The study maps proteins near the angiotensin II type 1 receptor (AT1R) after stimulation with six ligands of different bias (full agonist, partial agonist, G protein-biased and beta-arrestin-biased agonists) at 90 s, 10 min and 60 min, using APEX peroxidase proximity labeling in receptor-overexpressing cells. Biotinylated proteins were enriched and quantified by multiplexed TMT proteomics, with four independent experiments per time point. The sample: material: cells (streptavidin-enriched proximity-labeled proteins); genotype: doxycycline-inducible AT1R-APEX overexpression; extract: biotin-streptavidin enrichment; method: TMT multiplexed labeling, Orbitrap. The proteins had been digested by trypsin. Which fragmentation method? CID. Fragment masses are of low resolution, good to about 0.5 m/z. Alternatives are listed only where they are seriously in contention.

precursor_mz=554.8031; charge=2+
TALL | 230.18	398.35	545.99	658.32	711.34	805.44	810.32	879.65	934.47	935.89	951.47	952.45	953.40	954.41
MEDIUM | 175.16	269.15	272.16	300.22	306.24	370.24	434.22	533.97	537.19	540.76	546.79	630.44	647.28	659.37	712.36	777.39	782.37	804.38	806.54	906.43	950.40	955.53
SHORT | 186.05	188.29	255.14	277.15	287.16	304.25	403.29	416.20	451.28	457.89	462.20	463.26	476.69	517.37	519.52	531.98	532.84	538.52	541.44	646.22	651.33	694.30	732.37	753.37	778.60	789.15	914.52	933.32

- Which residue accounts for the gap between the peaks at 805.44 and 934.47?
  That is a gap of 129.03, so it matches glutamate (E) (residue mass 129.04).

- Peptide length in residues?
  It has 7 residues.

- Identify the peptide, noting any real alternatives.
  [+229.1629]-PAPYFER
Probability: 98%
Lower-ranked matches: none

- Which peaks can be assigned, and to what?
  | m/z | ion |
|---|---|
| 175.16 | y1 |
| 304.25 | y2 |
| 451.28 | y3 |
| 711.34 | y5 |
| 782.37 | y6 |
| 398.35 | b2 |
| 658.32 | b4 |
| 805.44 | b5 |
| 934.47 | b6 |
| 287.16 | y2-NH3 |
| 434.22 | y3-NH3 |
| 694.30 | y5-NH3 |
| 370.24 | a2 |
| 545.99 | parent-H2O^2 |
| 659.37 | b4+i |
| 712.36 | y5+i |
| 806.54 | b5+i |

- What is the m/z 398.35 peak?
  That's b2 at m/z 398.35, in other words the first 2 residues (PA), charge 1+.

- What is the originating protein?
  Band 4.1-like protein 3 (EPB41L3, Q9Y2J2), residues 426 to 432.